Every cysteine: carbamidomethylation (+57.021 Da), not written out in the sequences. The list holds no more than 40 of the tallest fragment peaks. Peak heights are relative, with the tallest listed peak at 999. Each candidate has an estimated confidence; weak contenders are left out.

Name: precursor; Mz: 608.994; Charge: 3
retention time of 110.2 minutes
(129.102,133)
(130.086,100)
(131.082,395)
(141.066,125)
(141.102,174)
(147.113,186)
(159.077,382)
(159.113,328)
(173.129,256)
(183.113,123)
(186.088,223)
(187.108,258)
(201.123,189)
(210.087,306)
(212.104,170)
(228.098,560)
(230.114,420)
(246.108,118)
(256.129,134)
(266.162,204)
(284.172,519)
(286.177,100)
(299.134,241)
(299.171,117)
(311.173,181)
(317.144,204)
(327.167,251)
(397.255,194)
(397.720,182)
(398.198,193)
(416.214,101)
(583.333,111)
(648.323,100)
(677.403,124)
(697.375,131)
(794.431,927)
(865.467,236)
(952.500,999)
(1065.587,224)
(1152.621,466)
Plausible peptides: {"ASSVVTQSISAPNWLHK": "99%"}
Calculated mass: 1823.9530 Da
Matched intensity: 87%
Bond coverage: 12 of 16
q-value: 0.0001
Protein's organism: Caenorhabditis elegans
Residues the ladder does not order: A1-S2, V4-Q7
Annotated peaks:
952.500 y8
794.431 y6
228.098 b3-H2O
284.172 y2
1152.621 y10
230.114 TQ internal
131.082 a2
159.077 b2
159.113 SV-CO internal
187.108 SV internal
173.129 VT-CO internal
327.167 b4-H2O
299.134 TQS-H2O internal
865.467 y7
1065.587 y9
317.144 TQS internal
266.162 y2-H2O
397.255 y3
201.123 VT internal
147.113 y1
397.720 y6²⁺
212.104 PN internal
256.129 SAP internal
129.102 y1-H2O
697.375 y5
141.066 b2-H2O
183.113 VT-H2O internal
246.108 b3
583.333 y4
416.214 VTQS internal
130.086 y1-NH3
286.177 SVV internal
648.323 PNWLH internal

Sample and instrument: Species listed for the study: Caenorhabditis elegans and Homo sapiens. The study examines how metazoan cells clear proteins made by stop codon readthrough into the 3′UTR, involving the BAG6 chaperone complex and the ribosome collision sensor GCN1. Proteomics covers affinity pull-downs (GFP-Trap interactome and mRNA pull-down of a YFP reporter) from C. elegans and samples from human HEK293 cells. The protein sample was treated with trypsin for digestion. Fragmentation by HCD; spectra measured on Q Exactive HF.